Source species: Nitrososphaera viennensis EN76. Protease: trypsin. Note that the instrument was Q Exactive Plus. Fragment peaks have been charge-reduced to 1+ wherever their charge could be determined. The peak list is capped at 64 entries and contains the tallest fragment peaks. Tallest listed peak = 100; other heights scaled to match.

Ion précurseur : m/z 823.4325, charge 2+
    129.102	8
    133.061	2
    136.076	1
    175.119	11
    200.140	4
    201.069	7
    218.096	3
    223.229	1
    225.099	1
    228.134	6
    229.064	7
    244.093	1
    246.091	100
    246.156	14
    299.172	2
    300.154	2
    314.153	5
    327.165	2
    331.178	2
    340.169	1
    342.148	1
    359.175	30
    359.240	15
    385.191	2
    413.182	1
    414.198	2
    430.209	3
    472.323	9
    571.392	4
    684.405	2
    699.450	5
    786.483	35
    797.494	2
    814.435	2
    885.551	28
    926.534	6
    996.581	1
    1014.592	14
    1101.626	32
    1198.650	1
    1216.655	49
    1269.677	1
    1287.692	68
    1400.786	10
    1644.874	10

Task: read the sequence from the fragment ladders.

Taking the precursor at m/z 823.4325 with its charge of 2+, we get a neutral mass of 1644.850 Da.

y series (read from the C-terminus; start 19.018, water plus a proton):
y1 175.119: +156.101 = R
y2 246.156: +71.037 = A
y3 359.240: +113.084 = L/I
y4 472.323: +113.083 = L/I
y5 571.392: +99.069 = V
y6 699.450: +128.058 = Q
y7 786.483: +87.033 = S
y8 885.551: +99.068 = V
y9 1014.592: +129.041 = E
y10 1101.626: +87.034 = S
y11 1216.655: +115.029 = D
y12 1287.692: +71.037 = A
y13 1400.786: +113.094 = L/I
Going from the last y ion to the whole peptide (MH+): 245.07 = a gap (could be M + N, in either order)

Reading from the N-terminal end, the b series starts at a proton (1.007):
b2 246.091: +245.084 = a gap (could be M + N, in either order)
b3 359.175: +113.084 = L/I
b4 430.209: +71.034 = A

From these steps alone: <245.084>LADSEVSQVLLAR. L is written for L/I.

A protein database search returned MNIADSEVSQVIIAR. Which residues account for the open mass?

245.084: MN, 245.083 by calculation
Total: 1644.851 Da calculated, 1644.850 Da from the precursor.

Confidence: almost certain, 99%
Peak labels: y1 175.119; y2 246.156; y3 359.240; y4 472.323; y5 571.392; y6 699.450; y7 786.483; y8 885.551; y9 1014.592; y10 1101.626; y11 1216.655; y12 1287.692; y13 1400.786; b2 246.091; b3 359.175; b4 430.209; y9-H2O 996.581; y11-H2O 1198.650; y12-H2O 1269.677; b2-NH3 229.064; b3-NH3 342.148; b4-NH3 413.182; a2 218.096; a3 331.178; internal NI-CO 200.140; internal NI 228.134; internal NIA 299.172; internal IAD 300.154; internal NIAD 414.198